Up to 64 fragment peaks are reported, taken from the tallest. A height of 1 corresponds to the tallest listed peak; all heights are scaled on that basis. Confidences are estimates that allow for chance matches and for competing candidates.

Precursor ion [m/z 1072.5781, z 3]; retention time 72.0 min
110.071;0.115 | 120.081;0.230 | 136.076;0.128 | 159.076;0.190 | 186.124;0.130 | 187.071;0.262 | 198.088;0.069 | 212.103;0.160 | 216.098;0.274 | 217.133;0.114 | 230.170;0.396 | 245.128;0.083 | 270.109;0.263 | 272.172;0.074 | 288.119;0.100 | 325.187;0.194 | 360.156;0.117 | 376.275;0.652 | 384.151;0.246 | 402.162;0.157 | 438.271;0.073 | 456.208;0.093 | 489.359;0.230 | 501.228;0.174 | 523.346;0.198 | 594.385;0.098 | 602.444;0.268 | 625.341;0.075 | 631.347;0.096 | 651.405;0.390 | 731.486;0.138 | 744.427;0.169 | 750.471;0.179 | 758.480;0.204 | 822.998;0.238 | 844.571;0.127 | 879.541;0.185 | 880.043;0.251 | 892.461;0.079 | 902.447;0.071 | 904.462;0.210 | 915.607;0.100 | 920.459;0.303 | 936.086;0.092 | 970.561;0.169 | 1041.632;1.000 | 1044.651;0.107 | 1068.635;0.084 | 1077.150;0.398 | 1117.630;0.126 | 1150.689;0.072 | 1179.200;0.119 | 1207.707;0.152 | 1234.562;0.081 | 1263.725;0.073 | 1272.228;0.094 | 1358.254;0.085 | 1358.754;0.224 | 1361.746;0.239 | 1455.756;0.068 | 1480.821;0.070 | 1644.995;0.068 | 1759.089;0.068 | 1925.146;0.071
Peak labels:
ion	m/z
y(1) +K(+229.16)	376.275
y(2) +L	489.359
y(3) +L	602.444
y(4) +E	731.486
y(5) +L	844.571
y(6) +A	915.607
y(7) +E	1044.651
y(9) 2+ +NK(+229.16)	758.480
y(10) +E	1644.995
y(10) 2+	822.998
y(11) 2+ +L	879.541
y(12) 2+ +I	936.086
y(14) 2+ +PN	1041.632
y(15) 2+ +A	1077.150
y(16) 2+ +F	1150.689
y(17) 2+ +G	1179.200
y(18) 2+ +G	1207.707
y(19) 2+ +E	1272.228
y(21) 2+ +GD	1358.254
b(2) +DA	187.071
b(3) +T	288.119
b(4) +N	402.162
b(5) +V	501.228
y(15)-NH3 2+	1068.635
y(19)-NH3 2+	1263.725
b(3)-H2O	270.109
b(4)-H2O	384.151
a(2)	159.076
int. TN-H2O	198.088
int. PN	212.103
int. TN	216.098
int. PNI	325.187
int. PNIL	438.271
Imm-F	120.081
whole tag	230.170
y(11) 2+ M+1	880.043
y(21) 2+ M+1	1358.754
Leading candidate: DATNVGDEGGFAPNILENK(+229.16)EALELLK(+229.16) (99%)
Modified residues: a TMT 6/10/11-plex tag on K19 and a TMT 6/10/11-plex tag on K26
Molecular formula: C136[13C]8H233N33[15N]2O47
Theoretical neutral mass: 3214.7127 Da
Mass error: -0.1 ppm
Matched intensity: 68%
Backbone bonds with an ion: 21 of 25
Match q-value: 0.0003
Protein match: Alpha-enolase (Eno1, P17182)
Protein positions: 203-228
Taxon: Mus musculus

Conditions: Sample organism: Mus musculus. Recorded for this sample: strain: C57BL/6N; sex: male and female mixed in TMT set. Proteins were cut into peptides with trypsin. Note that the data were acquired on Orbitrap Exploris 240 with HCD fragmentation.